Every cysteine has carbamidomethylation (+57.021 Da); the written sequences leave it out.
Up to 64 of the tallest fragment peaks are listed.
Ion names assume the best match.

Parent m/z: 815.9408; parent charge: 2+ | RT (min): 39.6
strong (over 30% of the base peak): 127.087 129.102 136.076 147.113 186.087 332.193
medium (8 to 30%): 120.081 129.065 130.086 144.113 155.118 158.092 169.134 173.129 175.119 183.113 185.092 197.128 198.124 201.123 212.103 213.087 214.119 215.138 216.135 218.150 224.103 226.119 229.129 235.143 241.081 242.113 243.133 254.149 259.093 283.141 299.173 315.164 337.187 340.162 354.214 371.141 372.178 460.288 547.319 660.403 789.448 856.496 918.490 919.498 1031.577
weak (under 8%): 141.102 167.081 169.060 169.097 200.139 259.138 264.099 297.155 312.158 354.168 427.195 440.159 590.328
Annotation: y1+ +K 147.113; y2+ +A 218.150; y3+ +N 332.193; y4+ +K 460.288; y5+ +S 547.319; y6+ +L 660.403; y7+ +E 789.448; y8+ +E 918.490; y9+ +I 1031.577; y1-H2O+ 129.102; y1-NH3+ 130.086; y2-H2O+ 200.139; y2-NH3+ 201.123; y3-NH3+ 315.164; b2-H2O+ 169.097; y8+ isotope 919.498
Leading candidate: VSREQIEELSKNAK [99%]
Modified residues: none; Formula: C68H119N21O25; Calculated mass: 1629.8686 Da; Precursor error: -1.0 ppm; Matched intensity: 30%; Bond coverage: 9 of 13; Observed mass: 1629.867 Da

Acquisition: The digesting enzyme was trypsin. Fragmentation | HCD.